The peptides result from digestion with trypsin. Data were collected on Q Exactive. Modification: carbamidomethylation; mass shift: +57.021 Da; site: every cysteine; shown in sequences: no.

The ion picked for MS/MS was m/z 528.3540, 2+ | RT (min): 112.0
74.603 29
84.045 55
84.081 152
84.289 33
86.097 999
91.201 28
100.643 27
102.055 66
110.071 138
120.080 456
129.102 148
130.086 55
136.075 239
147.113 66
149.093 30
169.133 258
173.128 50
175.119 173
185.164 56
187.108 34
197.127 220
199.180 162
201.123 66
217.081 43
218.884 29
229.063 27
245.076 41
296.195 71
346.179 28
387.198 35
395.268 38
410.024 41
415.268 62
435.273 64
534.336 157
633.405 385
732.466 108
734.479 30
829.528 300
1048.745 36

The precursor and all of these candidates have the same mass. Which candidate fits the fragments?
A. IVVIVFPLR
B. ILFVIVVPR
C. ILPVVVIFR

Option C: ILPVVVIFR.

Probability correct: 0.99
Identified fragments:
m/z 175.119: y1
m/z 435.273: y3
m/z 534.336: y4
m/z 633.405: y5
m/z 732.466: y6
m/z 829.528: y7
m/z 415.268: y7^2
m/z 199.180: a2
m/z 169.133: PV-CO internal
m/z 197.127: PV internal
m/z 296.195: PVV internal
m/z 86.097: imm. L/I
m/z 120.080: imm. F